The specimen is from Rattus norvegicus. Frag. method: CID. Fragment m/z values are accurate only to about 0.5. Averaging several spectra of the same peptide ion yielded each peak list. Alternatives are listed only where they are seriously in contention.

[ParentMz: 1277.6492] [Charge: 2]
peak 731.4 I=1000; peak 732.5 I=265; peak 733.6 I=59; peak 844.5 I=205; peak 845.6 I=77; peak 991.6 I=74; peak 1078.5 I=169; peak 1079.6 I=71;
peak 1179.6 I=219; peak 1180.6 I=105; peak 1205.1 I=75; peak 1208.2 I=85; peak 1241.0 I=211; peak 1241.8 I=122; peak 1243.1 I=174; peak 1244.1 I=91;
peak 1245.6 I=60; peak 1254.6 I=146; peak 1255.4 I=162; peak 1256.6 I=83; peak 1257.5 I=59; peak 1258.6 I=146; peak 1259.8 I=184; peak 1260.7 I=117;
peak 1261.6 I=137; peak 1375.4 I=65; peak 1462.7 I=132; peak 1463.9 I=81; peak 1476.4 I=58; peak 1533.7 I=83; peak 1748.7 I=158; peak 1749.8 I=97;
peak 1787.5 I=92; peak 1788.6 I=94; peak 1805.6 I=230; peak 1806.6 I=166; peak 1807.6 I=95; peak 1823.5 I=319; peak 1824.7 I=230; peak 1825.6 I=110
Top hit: WC[Carbamidomethyl]SWSVSQAGLLTSFIPAQFLR, probability 90%
Modifications: carbamidomethylation on C2; Elemental formula: C119H176N30O31S; Calculated mass: 2553.2839 Da; Intensity explained: 55%; From protein: Amino acid transporter heavy chain SLC3A2 (Slc3a2, Q794F9); Position in protein: 324-345
Ion assignments: {"731.4": "y6", "732.5": "y6 M+1", "844.5": "y7", "845.6": "y7 M+1", "991.6": "y8", "1078.5": "y9", "1079.6": "y9 M+1", "1179.6": "y10", "1180.6": "y10 M+1", "1245.6": "b11-NH3", "1375.4": "b12", "1462.7": "y13", "1476.4": "b13", "1533.7": "y14", "1748.7": "y16", "1749.8": "y16 M+1", "1823.5": "b16", "1824.7": "b16 M+1"}